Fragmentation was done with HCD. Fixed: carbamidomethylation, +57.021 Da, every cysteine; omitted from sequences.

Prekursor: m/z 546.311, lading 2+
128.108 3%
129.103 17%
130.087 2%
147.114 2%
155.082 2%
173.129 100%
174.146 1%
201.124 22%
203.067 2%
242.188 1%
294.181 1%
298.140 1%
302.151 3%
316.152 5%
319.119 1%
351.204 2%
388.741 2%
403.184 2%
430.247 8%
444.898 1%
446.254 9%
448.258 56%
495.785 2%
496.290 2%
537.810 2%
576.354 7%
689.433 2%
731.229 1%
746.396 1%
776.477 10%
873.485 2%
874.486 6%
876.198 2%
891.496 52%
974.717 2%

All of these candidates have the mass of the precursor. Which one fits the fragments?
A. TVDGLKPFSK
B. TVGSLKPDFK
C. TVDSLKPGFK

C (TVDSLKPGFK). The b and y ions that match come to 8 for A, 6 for B and 14 for C.

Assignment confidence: very strong
Identified fragments: {"a2": 173.13, "y4": 448.26, "y8": 891.50, "b2": 201.12, "y1-H2O": 129.10, "y7": 776.48, "y8(2+)": 446.25, "y4-H2O": 430.25, "y5": 576.35, "b3": 316.15, "int PGF": 302.15, "y1-NH3": 130.09, "y8-H2O": 873.49, "y1": 147.11, "y6": 689.43, "b4": 403.18, "y3": 351.20, "int PG": 155.08, "int DS": 203.07, "y7(2+)": 388.74, "y9(2+)": 495.79, "b3-H2O": 298.14, "int LK": 242.19, "y2": 294.18}